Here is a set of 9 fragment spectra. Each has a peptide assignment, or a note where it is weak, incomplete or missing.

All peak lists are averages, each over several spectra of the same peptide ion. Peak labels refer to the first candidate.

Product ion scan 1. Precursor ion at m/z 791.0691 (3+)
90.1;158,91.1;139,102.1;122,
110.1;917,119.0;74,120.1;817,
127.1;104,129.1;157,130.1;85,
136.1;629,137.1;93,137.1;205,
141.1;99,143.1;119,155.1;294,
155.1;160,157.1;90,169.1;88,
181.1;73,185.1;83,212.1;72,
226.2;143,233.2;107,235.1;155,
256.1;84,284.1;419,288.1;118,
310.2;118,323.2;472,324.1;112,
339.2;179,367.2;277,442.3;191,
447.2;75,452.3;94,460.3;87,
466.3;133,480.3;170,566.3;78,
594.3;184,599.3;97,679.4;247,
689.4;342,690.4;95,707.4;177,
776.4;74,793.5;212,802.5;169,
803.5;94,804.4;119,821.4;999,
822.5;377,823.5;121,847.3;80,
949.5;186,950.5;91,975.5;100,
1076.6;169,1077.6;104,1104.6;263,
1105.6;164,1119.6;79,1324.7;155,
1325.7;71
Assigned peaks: {"b(2)": 185.1, "a(2)": 157.1, "imm(H)": 110.1, "imm(F)": 120.1, "imm(Y)": 136.1}
First choice: ALR(+0.98)DQLN(+0.98)PGEYGLFLGTAHPAK(+0.98)
Confidence: 0.30
Close rivals: ALR(+0.98)DQ(+0.98)LNPGEYGLFLGTAHPAK(+0.98) - 0.30; other - 0.40

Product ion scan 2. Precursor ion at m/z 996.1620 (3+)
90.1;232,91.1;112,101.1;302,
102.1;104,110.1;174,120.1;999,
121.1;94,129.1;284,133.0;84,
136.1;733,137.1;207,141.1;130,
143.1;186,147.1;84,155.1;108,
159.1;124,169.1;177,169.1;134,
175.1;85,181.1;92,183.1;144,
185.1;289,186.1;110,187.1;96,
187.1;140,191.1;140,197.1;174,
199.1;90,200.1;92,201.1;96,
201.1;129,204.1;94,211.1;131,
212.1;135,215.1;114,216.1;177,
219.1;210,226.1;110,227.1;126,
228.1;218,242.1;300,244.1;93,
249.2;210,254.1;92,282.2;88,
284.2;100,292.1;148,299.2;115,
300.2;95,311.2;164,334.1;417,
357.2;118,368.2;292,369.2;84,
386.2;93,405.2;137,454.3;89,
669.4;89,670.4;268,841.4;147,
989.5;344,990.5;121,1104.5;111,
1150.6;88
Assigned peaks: {"b(2)": 201.1, "b(2)(2+)": 101.1, "b(2)-H2O": 183.1, "b(3)-H2O": 284.2, "imm(W)": 159.1}
First choice: ISTWLELMK(+0.98)ADGINPEELLGN(+0.98)SSAAAPR(+0.98)
Confidence: 0.30
Close rivals: ISTWLELMK(+0.98)ADGIN(+0.98)PEELLGNSSAAAPR(+0.98) - 0.20; other - 0.50

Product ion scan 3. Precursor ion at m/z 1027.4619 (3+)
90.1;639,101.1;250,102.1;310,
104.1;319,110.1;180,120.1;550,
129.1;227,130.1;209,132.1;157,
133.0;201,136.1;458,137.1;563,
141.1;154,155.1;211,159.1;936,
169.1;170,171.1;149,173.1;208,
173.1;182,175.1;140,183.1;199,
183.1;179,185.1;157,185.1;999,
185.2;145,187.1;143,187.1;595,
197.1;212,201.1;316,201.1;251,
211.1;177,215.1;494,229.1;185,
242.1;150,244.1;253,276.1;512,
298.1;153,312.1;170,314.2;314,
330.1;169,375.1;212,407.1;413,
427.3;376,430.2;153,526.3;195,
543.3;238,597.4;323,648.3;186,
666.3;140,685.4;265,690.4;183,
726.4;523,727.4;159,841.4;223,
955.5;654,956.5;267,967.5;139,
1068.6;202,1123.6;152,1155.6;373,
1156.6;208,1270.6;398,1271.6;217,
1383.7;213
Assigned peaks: {"b(2)": 201.1, "b(3)": 330.1, "y(1)-H2O": 215.1, "b(2)-H2O": 183.1, "b(3)-H2O": 312.1, "a(1)": 102.1, "a(2)": 173.1, "imm(M)": 104.1, "imm(W)": 159.1}
First choice: EAEAK(+58.01)ELAGWMC(+58.01)DVLDSINDEAVIER(+58.01)
Confidence: 0.60
Close rivals: other - 0.40

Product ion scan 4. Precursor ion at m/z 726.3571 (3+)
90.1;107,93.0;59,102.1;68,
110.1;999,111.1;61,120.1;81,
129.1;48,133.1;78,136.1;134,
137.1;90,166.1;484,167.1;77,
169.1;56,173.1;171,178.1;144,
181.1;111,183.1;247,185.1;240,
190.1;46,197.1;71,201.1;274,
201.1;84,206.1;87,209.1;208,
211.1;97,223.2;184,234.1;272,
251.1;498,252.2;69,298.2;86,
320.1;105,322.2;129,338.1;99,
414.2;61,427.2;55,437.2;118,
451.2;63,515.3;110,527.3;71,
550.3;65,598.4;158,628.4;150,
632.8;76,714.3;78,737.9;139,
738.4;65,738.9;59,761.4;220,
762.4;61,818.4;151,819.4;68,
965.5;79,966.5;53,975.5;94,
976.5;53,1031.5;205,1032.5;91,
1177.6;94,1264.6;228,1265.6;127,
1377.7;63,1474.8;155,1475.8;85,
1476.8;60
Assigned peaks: nothing assigned
First choice: no confident match

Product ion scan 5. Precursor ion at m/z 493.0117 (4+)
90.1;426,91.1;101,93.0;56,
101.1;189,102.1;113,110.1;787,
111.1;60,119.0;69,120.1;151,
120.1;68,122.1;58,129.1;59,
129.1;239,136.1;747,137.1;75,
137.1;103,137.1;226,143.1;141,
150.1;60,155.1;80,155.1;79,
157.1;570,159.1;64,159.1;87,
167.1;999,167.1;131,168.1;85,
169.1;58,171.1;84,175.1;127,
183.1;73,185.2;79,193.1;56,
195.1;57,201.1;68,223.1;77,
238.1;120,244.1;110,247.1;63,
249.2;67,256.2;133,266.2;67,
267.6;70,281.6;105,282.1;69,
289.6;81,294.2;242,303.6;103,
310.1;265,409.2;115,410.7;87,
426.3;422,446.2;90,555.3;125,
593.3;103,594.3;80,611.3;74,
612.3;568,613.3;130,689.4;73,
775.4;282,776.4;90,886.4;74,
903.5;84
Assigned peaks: {"b(2)": 185.2, "b(7)(2+)": 446.2, "b(2)-H2O": 167.1, "a(2)": 157.1, "imm(Y)": 136.1}
First choice: IAIVH(+57.02)DK(+57.02)QQYGEGLAR(+57.02)
Confidence: 0.45
Close rivals: IAIVHD(+57.02)K(+57.02)QQYGEGLAR(+57.02) - 0.15; IAIVH(+57.02)D(+57.02)KQQYGEGLAR(+57.02) - 0.10; IAIVHDK(+57.02)QQYGE(+57.02)GLAR(+57.02) - 0.05; other - 0.25

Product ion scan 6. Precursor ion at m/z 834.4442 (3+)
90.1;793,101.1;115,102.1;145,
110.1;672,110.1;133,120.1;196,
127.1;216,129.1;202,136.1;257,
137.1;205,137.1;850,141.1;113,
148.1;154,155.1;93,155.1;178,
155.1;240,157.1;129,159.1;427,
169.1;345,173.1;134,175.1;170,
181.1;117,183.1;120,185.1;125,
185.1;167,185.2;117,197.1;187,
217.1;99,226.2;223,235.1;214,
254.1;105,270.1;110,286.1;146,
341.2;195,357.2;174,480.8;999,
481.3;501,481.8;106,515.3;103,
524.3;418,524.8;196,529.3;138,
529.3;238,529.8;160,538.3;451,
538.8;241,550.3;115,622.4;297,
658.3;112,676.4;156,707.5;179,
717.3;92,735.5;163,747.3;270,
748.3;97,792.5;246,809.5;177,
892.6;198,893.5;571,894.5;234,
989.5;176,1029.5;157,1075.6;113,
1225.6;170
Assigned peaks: {"y(5)": 707.5, "b(2)(2+)": 157.1, "y(1)-H2O": 129.1, "imm(W)": 159.1}
First choice: R(+57.02)VVVTGLGM(+57.02)LSPVGNTVE(+57.02)STWK
Confidence: 0.45
Close rivals: (+57.02)-R(+57.02)VVVTGLGM(+57.02)LSPVGNTVESTWK - 0.05; other - 0.50

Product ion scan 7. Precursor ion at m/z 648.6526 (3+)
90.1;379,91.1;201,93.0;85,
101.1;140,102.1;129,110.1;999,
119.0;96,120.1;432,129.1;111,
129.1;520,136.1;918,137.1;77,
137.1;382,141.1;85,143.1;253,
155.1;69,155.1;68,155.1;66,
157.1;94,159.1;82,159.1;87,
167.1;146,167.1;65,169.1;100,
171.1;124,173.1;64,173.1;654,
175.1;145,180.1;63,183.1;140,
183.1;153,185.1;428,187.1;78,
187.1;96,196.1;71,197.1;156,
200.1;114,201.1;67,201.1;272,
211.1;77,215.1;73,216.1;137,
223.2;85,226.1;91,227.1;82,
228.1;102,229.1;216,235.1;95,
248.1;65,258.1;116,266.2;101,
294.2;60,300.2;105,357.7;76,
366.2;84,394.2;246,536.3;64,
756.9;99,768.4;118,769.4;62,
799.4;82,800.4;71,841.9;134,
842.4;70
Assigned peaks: {"y(1)": 215.1, "b(2)(2+)": 129.1, "b(3)": 394.2, "y(1)-H2O": 197.1, "a(2)": 229.1, "a(3) or y(8)(3+)": 366.2, "imm(H)": 110.1, "imm(F)": 120.1}
First choice: C(+39.99)LHLQLTEK(+39.99)GHEFLR(+39.99)
Confidence: 0.30
Close rivals: other - 0.70

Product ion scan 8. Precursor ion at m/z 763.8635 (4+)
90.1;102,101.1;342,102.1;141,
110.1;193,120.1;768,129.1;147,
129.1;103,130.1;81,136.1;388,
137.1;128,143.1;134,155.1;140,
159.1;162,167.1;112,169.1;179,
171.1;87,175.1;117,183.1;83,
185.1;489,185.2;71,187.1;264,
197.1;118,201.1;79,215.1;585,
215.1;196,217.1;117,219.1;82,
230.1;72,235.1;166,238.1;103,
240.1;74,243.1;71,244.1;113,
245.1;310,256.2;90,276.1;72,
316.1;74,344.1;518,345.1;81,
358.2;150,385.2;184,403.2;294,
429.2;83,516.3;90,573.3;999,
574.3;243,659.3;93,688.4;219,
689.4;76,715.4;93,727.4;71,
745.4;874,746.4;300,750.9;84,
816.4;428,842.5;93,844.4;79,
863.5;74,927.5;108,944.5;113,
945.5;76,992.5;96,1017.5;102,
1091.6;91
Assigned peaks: {"b(2)": 215.1, "b(3)": 344.1, "y(2)-NH3": 230.1, "b(2)-H2O": 197.1, "a(2)": 187.1, "a(3)": 316.1, "a(4)": 429.2, "imm(H)": 110.1, "imm(F)": 120.1, "imm(Y)": 136.1, "imm(W)": 159.1}
First choice: VDEIATDVDK(+0.98)TPHAWYFQQAGN(+0.98)GIFAR(+0.98)
Confidence: 0.40
Close rivals: VDEIATDVDK(+0.98)TPHAWYFQQ(+0.98)AGNGIFAR(+0.98) - 0.10; VDEIATDVDK(+0.98)TPHAWYFQ(+0.98)QAGNGIFAR(+0.98) - 0.10; other - 0.40

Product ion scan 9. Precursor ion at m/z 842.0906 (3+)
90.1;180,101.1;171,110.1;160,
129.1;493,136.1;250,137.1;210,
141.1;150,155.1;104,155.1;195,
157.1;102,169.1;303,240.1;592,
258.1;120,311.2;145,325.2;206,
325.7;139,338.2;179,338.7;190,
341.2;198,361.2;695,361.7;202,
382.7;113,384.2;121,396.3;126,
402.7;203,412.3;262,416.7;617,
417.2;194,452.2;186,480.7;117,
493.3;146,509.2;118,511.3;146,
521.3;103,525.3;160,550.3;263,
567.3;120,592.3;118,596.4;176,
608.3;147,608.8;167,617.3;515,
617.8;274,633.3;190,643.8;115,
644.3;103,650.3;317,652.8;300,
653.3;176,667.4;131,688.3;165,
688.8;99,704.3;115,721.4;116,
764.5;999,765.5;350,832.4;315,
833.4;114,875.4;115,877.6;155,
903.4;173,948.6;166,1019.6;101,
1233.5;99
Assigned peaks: {"y(1)-H2O": 129.1}
First choice: GGGR(+57.02)PDM(+57.02)AQAGGT(+57.02)DAAALPAALASVK
Confidence: 0.35
Close rivals: HGLHTDASHRYERGVDPALQHK - 0.10; other - 0.55

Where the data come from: The sample derives from Escherichia coli. Precursor fragmentation: HCD. Fragment masses are of low resolution, good to about 0.5 m/z.